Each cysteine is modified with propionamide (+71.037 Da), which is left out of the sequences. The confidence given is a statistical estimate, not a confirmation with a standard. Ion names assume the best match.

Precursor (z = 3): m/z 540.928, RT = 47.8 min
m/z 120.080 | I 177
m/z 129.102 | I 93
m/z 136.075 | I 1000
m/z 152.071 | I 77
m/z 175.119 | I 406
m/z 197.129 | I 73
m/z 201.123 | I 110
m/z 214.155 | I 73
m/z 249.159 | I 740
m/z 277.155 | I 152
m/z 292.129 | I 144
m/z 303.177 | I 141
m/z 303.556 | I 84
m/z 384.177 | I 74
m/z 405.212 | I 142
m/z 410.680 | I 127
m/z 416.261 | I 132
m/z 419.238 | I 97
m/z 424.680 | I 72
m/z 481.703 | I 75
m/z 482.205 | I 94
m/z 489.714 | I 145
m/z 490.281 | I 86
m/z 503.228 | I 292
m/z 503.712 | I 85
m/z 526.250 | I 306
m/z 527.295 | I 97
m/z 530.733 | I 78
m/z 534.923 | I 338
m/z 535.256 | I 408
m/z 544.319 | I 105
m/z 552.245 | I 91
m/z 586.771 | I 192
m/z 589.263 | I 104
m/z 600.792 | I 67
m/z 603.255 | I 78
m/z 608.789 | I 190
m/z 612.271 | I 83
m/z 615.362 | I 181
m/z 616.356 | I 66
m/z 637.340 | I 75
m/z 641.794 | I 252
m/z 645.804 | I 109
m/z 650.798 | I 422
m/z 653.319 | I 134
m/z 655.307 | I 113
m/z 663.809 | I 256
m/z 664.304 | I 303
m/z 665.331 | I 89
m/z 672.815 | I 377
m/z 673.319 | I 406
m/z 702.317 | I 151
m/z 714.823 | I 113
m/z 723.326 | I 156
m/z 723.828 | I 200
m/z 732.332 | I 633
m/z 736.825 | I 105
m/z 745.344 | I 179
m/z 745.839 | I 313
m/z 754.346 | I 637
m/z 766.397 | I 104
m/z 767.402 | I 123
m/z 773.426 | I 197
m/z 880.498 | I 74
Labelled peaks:
* 136.08 = Imm-Y
* 175.12 = y1
* 249.16 = a2
* 277.16 = b2
* 292.13 = YQ internal
* 303.18 = y2
* 405.21 = b3
* 416.26 = y3
* 527.30 = y4-NH3
* 534.92 = precursor-H2O^3
* 535.26 = precursor-NH3^3
* 544.32 = y4
* 552.25 = y9^2
* 608.79 = y10^2
* 615.36 = y5
* 663.81 = y11-H2O^2
* 664.30 = y11-NH3^2
* 672.82 = y11^2
* 673.32 = y11^2+i
* 745.34 = y12-H2O^2
* 745.84 = y12-NH3^2
* 754.35 = y12^2
* 773.43 = y7
Possible peptides: {"IYQIYEGTAQIQR + a calcium ion in place of two protons (+37.947 Da) (site open)": "probable"}
From protein: Medium-chain specific acyl-CoA dehydrogenase, mitochondrial (ACADM, Q3SZB4)
Location: 396-408
Observed mass: 1619.762 Da

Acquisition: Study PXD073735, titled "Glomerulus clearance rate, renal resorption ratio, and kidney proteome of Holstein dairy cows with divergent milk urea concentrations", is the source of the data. Species of origin: Bos taurus. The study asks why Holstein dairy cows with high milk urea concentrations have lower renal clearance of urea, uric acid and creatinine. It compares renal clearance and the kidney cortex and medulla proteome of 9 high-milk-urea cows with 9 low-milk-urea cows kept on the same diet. Sample details: strain: German Holstein; material: kidney cortex and medulla; medium: total mixed ration, 15% crude protein. Proteolysis: trypsin. MS/MS acquired on Q Exactive HF.